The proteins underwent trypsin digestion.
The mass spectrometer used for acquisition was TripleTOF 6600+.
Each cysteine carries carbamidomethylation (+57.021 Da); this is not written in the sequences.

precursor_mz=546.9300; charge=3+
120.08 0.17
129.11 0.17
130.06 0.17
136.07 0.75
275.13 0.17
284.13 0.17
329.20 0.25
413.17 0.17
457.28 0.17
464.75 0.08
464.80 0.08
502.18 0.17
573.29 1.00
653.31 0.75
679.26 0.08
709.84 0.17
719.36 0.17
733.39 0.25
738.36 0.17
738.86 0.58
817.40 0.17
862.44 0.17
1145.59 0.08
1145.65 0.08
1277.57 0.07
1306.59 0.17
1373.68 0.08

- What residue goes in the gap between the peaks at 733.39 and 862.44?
  A residue mass of 129.04, that of glutamate (E), matches the observed gap of 129.05.

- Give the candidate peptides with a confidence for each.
    YGLCPWEFEKPGR (confidence 99%)

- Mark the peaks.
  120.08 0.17 imm(F)
129.11 0.17 none
130.06 0.17 none
136.07 0.75 none
275.13 0.17 none
284.13 0.17 none
329.20 0.25 none
413.17 0.17 none
457.28 0.17 y4
464.75 0.08 none
464.80 0.08 none
502.18 0.17 none
573.29 1.00 y9++
653.31 0.75 y10++
679.26 0.08 none
709.84 0.17 y11++
719.36 0.17 none
733.39 0.25 y6
738.36 0.17 y12++
738.86 0.58 none
817.40 0.17 none
862.44 0.17 y7
1145.59 0.08 y9
1145.65 0.08 none
1277.57 0.07 none
1306.59 0.17 none
1373.68 0.08 none

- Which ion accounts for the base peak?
  Ion y9++ is the peak at m/z 573.29: the last 9 residues (PWEFEKPGR), charge 2+.

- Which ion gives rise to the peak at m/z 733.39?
  The ion at m/z 733.39 is y6, corresponding to the last 6 residues (FEKPGR), charge 1+.

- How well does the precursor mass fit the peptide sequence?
  m/z (calc) = 546.9293; error = +1.3 ppm.